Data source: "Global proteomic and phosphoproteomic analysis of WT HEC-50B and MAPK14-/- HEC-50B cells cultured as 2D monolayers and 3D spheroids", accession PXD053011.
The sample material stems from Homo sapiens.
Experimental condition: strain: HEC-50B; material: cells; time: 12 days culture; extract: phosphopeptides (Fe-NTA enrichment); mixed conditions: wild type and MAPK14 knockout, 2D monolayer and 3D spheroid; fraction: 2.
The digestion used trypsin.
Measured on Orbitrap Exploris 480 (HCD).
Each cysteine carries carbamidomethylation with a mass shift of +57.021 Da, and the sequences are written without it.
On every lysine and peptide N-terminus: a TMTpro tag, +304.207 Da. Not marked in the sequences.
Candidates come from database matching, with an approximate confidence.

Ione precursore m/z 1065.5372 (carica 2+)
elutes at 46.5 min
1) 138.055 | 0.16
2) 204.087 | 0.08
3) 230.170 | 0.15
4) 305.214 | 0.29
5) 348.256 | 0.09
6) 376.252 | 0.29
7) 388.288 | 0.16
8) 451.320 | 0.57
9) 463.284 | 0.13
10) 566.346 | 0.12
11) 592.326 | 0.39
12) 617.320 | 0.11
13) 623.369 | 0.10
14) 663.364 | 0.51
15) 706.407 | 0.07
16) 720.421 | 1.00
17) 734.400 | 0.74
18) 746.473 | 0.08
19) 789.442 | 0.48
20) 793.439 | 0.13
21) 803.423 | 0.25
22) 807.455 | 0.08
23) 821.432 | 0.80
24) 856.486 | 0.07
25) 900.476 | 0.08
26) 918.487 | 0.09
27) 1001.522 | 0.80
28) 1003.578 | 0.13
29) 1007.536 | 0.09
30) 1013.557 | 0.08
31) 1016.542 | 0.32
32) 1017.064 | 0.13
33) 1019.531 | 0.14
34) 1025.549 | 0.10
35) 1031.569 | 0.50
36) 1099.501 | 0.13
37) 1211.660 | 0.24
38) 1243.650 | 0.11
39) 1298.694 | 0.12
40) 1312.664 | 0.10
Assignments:
y1: 451.320
y2: 566.346
y3: 623.369
y4: 720.421
y7: 1099.501
b1: 376.252
b2: 463.284
b3: 592.326
b4: 663.364
b5: 734.400
b6: 821.432
b7: 918.487
b8: 1031.569
b10: 1243.650
y5-H3PO4: 789.442
y7-H3PO4: 1001.522
y9-H3PO4: 1211.660
y10-H3PO4: 1298.694
b6-H2O: 803.423
b7-H2O: 900.476
b8-H2O: 1013.557
b11-H3PO4: 1312.664
a1: 348.256
a5: 706.407
a6: 793.439
a8: 1003.578
precursor-H3PO4 2+: 1016.542
intact tag: 305.214
Proposed peptide: ASEAASPLPDS[Phospho]PGDK (confidence 99%)
Modified residues: phosphorylation on S11
Formula: C76[13C]14H147N18[15N]4O34P
Calculated mass: 2129.0539 Da
Mass error: +2.8 ppm
Share of listed intensity explained: 87%
Protein's organism: Homo sapiens
Measured neutral mass: 2129.060 Da
Order not shown by the fragments: P9-D10